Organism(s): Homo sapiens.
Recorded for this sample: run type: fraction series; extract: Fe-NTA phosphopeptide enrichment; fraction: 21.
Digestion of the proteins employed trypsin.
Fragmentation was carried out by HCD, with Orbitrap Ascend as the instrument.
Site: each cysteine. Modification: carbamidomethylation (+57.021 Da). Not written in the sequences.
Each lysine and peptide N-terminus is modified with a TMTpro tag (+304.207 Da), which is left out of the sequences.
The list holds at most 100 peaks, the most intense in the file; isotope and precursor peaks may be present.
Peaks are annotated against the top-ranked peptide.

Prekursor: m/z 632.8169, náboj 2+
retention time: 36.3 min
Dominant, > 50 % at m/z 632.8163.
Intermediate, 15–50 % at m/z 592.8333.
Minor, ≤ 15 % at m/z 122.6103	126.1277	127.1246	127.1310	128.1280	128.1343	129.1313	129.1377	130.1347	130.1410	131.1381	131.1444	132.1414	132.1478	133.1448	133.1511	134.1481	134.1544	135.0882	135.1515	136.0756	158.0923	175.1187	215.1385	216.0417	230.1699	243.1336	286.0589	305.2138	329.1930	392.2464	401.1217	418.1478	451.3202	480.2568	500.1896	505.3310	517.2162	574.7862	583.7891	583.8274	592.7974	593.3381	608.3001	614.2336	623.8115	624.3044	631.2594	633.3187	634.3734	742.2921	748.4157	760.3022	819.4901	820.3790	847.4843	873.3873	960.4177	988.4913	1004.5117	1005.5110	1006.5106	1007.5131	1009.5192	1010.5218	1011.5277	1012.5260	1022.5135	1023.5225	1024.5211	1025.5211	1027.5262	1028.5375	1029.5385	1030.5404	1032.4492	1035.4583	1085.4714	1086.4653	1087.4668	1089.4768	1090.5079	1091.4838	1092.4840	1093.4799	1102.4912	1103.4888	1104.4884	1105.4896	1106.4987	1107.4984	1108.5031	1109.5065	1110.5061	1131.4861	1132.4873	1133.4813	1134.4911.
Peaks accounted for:
175.1187 y1 +R
418.1478 y2 +Y[Phospho]
517.2162 y3 +V
760.3022 y5 +EN
873.3873 y6 +L
392.2464 b1 +S
505.3310 b2 +L
748.4157 b4 +EN
847.4843 b5 +V
1090.5079 b6 +Y[Phospho]
158.0923 y1-NH3
401.1217 y2-NH3
500.1896 y3-NH3
614.2336 y4-NH3
742.2921 y5-H2O
819.4901 a5
583.8274 parent-H3PO4 2+
623.8115 parent-H2O 2+
624.3044 parent-NH3 2+
632.8163 parent 2+
136.0756 imm Y
216.0417 imm Y(ph)
305.2138 whole tag
126.1277 reporter
127.1246 reporter
127.1310 reporter
128.1280 reporter
128.1343 reporter
129.1313 reporter
129.1377 reporter
130.1347 reporter
130.1410 reporter
131.1381 reporter
131.1444 reporter
132.1414 reporter
132.1478 reporter
133.1448 reporter
133.1511 reporter
134.1481 reporter
134.1544 reporter
135.1515 reporter
633.3187 parent 2+ 13C
Interpretation: SLENVY[Phospho]R (99%)
Modified residues: phosphorylation on Y6
Calculated mass: 1263.6185 Da
Precursor mass error: +0.6 ppm
Share of listed intensity explained: 65%
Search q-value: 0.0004
Source protein: DENN domain-containing protein 2A (DENND2A, Q9ULE3)
Position in protein: 246-252
Observed mass: 1263.619 Da